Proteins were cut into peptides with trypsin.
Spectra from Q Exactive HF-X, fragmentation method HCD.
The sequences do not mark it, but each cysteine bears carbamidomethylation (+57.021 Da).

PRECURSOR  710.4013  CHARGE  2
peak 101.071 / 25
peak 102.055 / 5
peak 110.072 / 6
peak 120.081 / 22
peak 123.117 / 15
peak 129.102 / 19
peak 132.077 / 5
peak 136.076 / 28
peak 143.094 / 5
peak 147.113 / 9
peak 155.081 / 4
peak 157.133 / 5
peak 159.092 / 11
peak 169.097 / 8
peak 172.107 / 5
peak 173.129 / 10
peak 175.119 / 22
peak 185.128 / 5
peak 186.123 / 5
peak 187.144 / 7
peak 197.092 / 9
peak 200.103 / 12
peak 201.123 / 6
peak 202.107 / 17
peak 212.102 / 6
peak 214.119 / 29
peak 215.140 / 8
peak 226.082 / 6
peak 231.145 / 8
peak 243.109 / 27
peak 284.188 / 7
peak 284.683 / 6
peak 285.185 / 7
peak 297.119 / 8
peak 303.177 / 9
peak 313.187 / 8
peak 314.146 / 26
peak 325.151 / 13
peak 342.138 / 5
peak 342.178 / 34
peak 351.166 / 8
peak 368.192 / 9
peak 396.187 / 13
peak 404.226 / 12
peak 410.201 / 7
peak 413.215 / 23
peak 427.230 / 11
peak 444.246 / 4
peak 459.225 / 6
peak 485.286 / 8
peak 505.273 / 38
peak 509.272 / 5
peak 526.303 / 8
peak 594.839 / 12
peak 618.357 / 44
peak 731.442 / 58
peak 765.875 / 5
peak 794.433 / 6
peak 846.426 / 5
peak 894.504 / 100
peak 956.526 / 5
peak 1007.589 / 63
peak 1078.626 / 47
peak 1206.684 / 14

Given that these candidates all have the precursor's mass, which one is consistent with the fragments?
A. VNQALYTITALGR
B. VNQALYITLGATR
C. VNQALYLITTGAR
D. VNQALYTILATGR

Selected: C, VNQALYLITTGAR. The b and y ions that match come to 10 for A, 12 for B, 14 for C and 11 for D.

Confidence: very high, 99%
Fragment ions:
101.07 immonium Q
136.08 immonium Y
157.13 int(AL-CO)
172.11 int(QA-CO)
175.12 y1
185.13 int(AL)
186.12 a2
187.14 int(IT-CO)
197.09 b2-NH3
200.10 int(QA)
214.12 b2
215.14 int(IT)
243.11 int(NQ)
303.18 y3
313.19 int(QAL)
314.15 int(NQA)
325.15 b3-NH3
342.18 b3
396.19 b4-NH3
404.23 y4
413.22 b4
427.23 int(NQAL)
505.27 y5
509.27 b5-NH3
526.30 b5
594.84 y11-H2O++
618.36 y6
731.44 y7
894.50 y8
1007.59 y9
1078.63 y10
1206.68 y11